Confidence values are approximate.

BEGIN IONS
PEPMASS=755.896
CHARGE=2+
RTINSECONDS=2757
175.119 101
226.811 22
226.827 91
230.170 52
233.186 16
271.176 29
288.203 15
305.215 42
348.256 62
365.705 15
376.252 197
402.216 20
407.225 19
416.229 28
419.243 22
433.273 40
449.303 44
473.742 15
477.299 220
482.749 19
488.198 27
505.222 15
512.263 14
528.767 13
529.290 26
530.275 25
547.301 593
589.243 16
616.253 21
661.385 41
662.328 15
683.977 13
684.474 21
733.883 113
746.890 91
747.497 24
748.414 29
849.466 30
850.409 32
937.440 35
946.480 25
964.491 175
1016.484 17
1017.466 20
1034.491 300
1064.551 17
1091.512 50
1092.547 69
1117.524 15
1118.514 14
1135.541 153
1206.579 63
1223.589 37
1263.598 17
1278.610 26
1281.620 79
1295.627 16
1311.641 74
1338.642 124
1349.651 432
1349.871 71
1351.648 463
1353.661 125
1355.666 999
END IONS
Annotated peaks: y4 547.301, y9 1034.491, b2 477.299, b1 376.252, b7 964.491, y10 1135.541, y1 175.119, precursor-H2O++ 746.890, b8 1092.547, a1 348.256, a2 449.303, tag ion 305.215, b4 661.385, b9 1223.589, y8 937.440, y7 850.409, b6 849.466, b5 748.414, y2-NH3 271.176, internal-PSSTD 488.198, y4-H2O 529.290, b7-H2O 946.480, y4-NH3 530.275, y3 419.243, internal-PSSTDQ 616.253, y9-NH3 1017.466, y3-NH3 402.216, y9-H2O 1016.484, a8 1064.551, y2 288.203, y5 662.328, y10-H2O 1117.524, y10-NH3 1118.514
Hits:
1. (tmtpro)-ATPSSTDQMLR | confident, 99%
Monoisotopic mass: 1509.7782 Da; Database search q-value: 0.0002; Measured neutral mass: 1509.777 Da

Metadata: Enzyme used for proteolysis: trypsin. Source instrument: Orbitrap Fusion Lumos.